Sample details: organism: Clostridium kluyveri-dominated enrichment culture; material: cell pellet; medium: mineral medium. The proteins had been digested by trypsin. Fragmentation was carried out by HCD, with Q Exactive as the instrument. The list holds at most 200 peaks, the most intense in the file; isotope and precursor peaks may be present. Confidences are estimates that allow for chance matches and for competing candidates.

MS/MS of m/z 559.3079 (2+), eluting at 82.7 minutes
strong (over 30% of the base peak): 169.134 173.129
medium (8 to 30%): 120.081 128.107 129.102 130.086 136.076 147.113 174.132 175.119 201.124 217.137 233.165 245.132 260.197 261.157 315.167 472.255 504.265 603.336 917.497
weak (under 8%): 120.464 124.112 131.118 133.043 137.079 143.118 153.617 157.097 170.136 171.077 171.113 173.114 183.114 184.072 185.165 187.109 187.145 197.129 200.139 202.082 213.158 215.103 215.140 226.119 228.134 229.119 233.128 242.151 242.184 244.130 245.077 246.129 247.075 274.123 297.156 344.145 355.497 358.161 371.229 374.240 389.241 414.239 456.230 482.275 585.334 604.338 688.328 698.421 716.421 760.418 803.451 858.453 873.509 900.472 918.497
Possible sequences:
#1 SINSLVDELK - firm, 99%
Modified residues: none; Formula: C48H84N12O18; Calculated mass: 1116.6027 Da; Precursor mass error: -1.3 ppm; Intensity explained: 52%; Bond coverage: 8 of 9; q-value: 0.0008; Observed mass: 1116.601 Da; Order not fixed by the main ion series: S1-I2
Marked peaks:
129.102: y1-H2O
130.086: y1-NH3
147.113: y1
173.129: a2
174.132: a2 M+1
183.114: b2-H2O
184.072: internal NS-H2O
185.165: internal LV-CO
187.109: internal VD-CO
200.139: internal IN-CO
201.124: b2
202.082: internal NS
213.158: internal LV
215.103: internal VD
228.134: internal IN
245.077: internal DE
260.197: y2
297.156: b3-H2O
315.167: b3
344.145: internal VDE
358.161: internal DEL
371.229: y3-H2O
389.241: y3
414.239: internal NSLV
504.265: y4
603.336: y5
604.338: y5 M+1
716.421: y6
803.451: y7
900.472: y8-NH3
917.497: y8
918.497: y8 M+1